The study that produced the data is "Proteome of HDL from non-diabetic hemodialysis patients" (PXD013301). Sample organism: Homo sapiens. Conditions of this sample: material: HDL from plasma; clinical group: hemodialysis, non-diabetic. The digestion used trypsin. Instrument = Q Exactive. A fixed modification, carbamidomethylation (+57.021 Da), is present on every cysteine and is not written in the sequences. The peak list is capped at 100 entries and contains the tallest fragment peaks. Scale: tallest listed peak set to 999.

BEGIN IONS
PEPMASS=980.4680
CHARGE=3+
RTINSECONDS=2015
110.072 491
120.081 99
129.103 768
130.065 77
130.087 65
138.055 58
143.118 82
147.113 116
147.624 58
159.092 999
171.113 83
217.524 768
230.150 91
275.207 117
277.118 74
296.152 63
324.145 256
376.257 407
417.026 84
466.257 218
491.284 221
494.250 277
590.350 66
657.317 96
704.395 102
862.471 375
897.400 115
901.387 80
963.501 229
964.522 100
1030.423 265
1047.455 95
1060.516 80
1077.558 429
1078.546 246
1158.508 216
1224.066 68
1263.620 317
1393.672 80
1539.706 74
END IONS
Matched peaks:
110.072,imm(H)
120.081,imm(F)
129.103,y1-H2O
130.087,y1-NH3
143.118,a2
147.113,y1
159.092,imm(W)
171.113,b2
230.150,internal-TK
275.207,y2
277.118,internal-EF
296.152,internal-WH-CO
324.145,internal-WH
376.257,y3
466.257,a4
491.284,y4
494.250,b4
590.350,y5
657.317,b5
704.395,y6
862.471,y8
901.387,b7
963.501,y9
1030.423,b8
1060.516,y10-NH3
1077.558,y10
1158.508,b9
1263.620,y11
ID: VAWHYDEEKIEFEWNTGTNVDTKK - 0.99
PTMs: none
Monoisotopic mass: 2938.3774 Da
Precursor mass error: +1.6 ppm
Share of listed intensity explained: 79%
Bond coverage: 16 of 23
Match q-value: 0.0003
Organism: Homo sapiens
Residues whose order the peaks leave open: V1-A2, W3-H4, D6-E7, I10-E13, G17-T18